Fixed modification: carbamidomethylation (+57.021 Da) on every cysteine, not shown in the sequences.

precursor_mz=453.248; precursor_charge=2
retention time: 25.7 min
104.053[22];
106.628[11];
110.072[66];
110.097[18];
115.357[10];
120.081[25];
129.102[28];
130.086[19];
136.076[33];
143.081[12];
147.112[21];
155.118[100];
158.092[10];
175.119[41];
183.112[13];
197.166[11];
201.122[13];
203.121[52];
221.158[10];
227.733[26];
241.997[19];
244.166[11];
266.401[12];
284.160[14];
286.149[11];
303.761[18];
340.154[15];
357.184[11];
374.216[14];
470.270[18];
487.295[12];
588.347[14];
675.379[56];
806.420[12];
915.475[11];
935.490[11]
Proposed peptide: VMSTLAQR
Conf.: very high, 99%
Mods: none
Elemental formula: C37H68N12O12S
Bonds covered: 6 of 7
Stretches of unproven order: A6-Q7
Labelled peaks:
104.053[22] Imm-M;
106.628[11] n/a;
110.072[66] n/a;
110.097[18] n/a;
115.357[10] n/a;
120.081[25] n/a;
129.102[28] n/a;
130.086[19] n/a;
136.076[33] n/a;
143.081[12] n/a;
147.112[21] n/a;
155.118[100] n/a;
158.092[10] y1-NH3;
175.119[41] y1;
183.112[13] n/a;
197.166[11] n/a;
201.122[13] n/a;
203.121[52] a2;
221.158[10] n/a;
227.733[26] n/a;
241.997[19] n/a;
244.166[11] n/a;
266.401[12] n/a;
284.160[14] n/a;
286.149[11] y2-NH3;
303.761[18] n/a;
340.154[15] n/a;
357.184[11] y3-NH3;
374.216[14] y3;
470.270[18] y4-NH3;
487.295[12] y4;
588.347[14] y5;
675.379[56] y6;
806.420[12] y7;
915.475[11] n/a;
935.490[11] n/a

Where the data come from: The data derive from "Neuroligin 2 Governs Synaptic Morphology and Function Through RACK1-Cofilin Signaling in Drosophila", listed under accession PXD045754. In terms of species, the sample is from Drosophila melanogaster. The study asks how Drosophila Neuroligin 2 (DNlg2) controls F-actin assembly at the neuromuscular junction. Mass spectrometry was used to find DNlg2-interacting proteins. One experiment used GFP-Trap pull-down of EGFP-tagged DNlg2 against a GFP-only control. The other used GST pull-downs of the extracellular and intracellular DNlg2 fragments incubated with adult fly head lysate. Digestion enzyme: trypsin. Spectra were recorded on Q Exactive using HCD fragmentation.